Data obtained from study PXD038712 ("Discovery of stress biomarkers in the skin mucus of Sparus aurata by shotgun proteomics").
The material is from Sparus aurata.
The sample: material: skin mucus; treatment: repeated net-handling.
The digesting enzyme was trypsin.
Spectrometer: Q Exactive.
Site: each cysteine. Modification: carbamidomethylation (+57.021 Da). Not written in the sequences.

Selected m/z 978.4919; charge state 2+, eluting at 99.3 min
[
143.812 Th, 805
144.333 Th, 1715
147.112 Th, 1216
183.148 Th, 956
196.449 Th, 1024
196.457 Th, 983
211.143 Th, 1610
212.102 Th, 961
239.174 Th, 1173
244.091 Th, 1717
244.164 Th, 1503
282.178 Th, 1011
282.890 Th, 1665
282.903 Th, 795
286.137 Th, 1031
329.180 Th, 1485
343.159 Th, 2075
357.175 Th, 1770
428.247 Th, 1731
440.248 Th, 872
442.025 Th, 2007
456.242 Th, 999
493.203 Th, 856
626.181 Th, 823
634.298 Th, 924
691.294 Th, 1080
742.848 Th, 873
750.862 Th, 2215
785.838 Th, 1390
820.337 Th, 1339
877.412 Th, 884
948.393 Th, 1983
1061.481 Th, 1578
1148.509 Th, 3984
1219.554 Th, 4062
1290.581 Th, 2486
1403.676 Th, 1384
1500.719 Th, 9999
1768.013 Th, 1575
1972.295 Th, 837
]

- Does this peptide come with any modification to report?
  No modification to report.

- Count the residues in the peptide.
  19 residues in total.

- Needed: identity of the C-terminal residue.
  Arginine, i.e. R.

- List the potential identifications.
  VADGLPLAASIQEDEQSGR (prob. 0.99)

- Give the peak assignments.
  y14 at 1500.72, y11 at 1219.55, y10 at 1148.51, y12 at 1290.58, y14++ at 750.86, b4 at 343.16, y8 at 948.39, int. ADGL at 357.18, a5 at 428.25, int. ADG at 244.09, int. LP at 211.14, y9 at 1061.48, int. SIQ at 329.18, y13 at 1403.68, y7 at 820.34, y6 at 691.29, b3 at 286.14, int. PLA at 282.18, b5 at 456.24, int. LP-CO at 183.15, int. PLAAS at 440.25

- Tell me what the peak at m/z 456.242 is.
  m/z 456.242 is b5: the first 5 residues (VADGL), charge 1+.

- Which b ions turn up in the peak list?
  b3, b4 and b5.